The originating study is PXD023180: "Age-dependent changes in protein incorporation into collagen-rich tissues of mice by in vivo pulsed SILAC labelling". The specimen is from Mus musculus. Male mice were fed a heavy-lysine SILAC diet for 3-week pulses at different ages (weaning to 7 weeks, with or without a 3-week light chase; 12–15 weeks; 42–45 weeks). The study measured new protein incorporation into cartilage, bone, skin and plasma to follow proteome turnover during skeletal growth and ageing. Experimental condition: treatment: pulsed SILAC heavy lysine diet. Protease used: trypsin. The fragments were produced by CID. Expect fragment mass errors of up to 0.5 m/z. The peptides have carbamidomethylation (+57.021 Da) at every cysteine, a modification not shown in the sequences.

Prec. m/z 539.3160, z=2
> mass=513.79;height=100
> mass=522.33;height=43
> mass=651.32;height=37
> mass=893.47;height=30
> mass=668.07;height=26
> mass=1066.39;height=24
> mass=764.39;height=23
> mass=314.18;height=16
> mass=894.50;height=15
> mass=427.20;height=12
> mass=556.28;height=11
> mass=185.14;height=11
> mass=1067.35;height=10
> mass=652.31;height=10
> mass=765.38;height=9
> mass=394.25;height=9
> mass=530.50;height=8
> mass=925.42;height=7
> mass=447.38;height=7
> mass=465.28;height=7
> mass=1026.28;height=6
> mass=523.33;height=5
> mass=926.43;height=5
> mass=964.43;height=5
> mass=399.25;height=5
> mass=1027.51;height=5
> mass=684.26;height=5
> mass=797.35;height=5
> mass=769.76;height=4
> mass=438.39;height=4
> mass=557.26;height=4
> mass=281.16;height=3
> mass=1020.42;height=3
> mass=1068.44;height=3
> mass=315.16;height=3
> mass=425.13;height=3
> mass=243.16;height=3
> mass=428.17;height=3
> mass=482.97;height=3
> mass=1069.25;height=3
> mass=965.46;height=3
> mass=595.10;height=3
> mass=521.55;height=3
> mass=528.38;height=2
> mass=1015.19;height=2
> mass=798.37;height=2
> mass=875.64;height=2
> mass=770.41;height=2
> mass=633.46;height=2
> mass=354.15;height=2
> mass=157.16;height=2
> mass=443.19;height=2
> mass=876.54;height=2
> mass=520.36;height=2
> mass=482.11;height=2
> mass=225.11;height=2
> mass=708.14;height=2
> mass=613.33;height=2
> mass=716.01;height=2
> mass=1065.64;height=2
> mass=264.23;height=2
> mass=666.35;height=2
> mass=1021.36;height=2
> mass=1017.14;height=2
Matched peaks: 185.14 b2, 281.16 y2, 314.18 b3, 394.25 y3, 399.25 a4, 427.20 b4, 428.17 b4 13C, 465.28 y4, 482.97 y9++, 522.33 y5, 523.33 y5 13C, 530.50 p-H2O++, 556.28 b5, 557.26 b5 13C, 613.33 b6, 633.46 y6-H2O, 651.32 y6, 652.31 y6 13C, 666.35 b7-H2O, 684.26 b7, 764.39 y7, 765.38 y7 13C, 797.35 b8, 798.37 b8 13C, 893.47 y8, 894.50 y8 13C, 925.42 b9, 926.43 b9 13C, 964.43 y9, 965.46 y9 13C
Peptide matches:
1. LAELEGALQK(+6.02) (confident)
Molecular formula: C41[13C]6H82N12O16; Calculated mass: 1076.6173 Da; Precursor error: +0.1 ppm; Intensity explained: 56%; Cleavages seen: 9 of 9; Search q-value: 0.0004; Residues the ladder does not order: none